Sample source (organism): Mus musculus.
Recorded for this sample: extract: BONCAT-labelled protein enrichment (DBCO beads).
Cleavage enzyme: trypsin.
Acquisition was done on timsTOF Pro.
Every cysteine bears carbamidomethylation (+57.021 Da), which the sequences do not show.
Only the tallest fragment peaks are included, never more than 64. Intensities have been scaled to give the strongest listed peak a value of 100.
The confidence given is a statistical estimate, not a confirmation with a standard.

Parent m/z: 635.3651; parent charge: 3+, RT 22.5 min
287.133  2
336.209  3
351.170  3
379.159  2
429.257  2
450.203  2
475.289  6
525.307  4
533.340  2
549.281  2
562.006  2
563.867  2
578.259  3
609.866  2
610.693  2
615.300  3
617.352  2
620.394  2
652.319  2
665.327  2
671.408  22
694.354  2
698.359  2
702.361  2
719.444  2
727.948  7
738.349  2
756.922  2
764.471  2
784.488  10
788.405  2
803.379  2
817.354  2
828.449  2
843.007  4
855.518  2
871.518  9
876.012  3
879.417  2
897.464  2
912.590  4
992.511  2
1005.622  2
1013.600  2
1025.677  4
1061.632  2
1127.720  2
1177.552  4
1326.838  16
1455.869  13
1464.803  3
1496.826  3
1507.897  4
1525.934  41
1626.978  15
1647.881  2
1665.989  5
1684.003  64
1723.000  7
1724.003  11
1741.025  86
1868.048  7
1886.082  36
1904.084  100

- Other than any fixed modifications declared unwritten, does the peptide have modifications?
  No, none.

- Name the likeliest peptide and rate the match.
  YGGTAQSLTLKLPVTINK (confidence 99%)

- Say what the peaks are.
    475.289 y4
  671.408 y6
  336.209 y6^2+
  784.488 y7
  912.590 y8
  1025.677 y9
  563.867 y10^2+
  620.394 y11^2+
  1326.838 y12
  727.948 y13^2+
  1525.934 y14
  1626.978 y15
  1684.003 y16
  562.006 y16^3+
  1741.025 y17
  379.159 b4
  450.203 b5
  578.259 b6
  879.417 b9
  992.511 b10
  617.352 b12^2+
  719.444 y13-NH3^2+
  1507.897 y14-H2O
  1665.989 y16-H2O
  1723.000 y17-H2O
  1724.003 y17-NH3
  756.922 b15-H2O^2+
  351.170 a4
  1904.084 p
  287.133 internal AQS
  525.307 internal PVTIN